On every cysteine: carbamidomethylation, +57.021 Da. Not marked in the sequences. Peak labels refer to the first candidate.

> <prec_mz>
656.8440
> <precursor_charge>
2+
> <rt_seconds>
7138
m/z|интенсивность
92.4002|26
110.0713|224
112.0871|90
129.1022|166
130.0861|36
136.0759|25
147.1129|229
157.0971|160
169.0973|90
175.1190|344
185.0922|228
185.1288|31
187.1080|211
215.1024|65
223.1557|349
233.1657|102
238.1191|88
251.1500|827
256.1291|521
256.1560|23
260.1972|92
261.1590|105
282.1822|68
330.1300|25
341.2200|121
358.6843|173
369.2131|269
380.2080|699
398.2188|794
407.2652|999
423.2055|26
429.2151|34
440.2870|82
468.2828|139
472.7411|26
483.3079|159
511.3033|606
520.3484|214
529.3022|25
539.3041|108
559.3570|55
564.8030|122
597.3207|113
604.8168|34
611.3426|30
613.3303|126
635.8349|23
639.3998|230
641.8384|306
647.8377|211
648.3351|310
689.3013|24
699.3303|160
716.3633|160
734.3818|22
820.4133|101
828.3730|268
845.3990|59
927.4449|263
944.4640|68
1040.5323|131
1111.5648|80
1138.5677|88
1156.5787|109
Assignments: 175.1190 (y1); 716.3633 (y5); 358.6843 (y5++); 845.3990 (y6); 423.2055 (y6++); 944.4640 (y7); 472.7411 (y7++); 564.8030 (y9++); 613.3303 (y10++); 185.0922 (b2); 256.1291 (b3); 369.2131 (b4); 468.2828 (b5); 597.3207 (b6); 1138.5677 (b10); 539.3041 (y4-NH3); 699.3303 (y5-NH3); 828.3730 (y6-NH3); 927.4449 (y7-NH3); 1040.5323 (y8-NH3); 1111.5648 (y9-NH3); 604.8168 (y10-NH3++); 238.1191 (b3-H2O); 157.0971 (a2); 341.2200 (a4); 440.2870 (a5); 647.8377 (parent-H2O++); 648.3351 (parent-NH3++); 282.1822 (PAL internal); 112.0871 (R-NH3 immonium)
Leading candidate: SPALVECPQRR
Reliability: near certain
PTMs: only the fixed ones
Theoretical neutral mass: 1311.6718 Da
Precursor error: +1.3 ppm
Intensity explained: 40%
Species: Helicobacter pylori

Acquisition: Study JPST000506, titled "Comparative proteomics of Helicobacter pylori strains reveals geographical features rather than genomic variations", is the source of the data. Experimental condition: organism: Helicobacter pylori. Digestion was done with trypsin.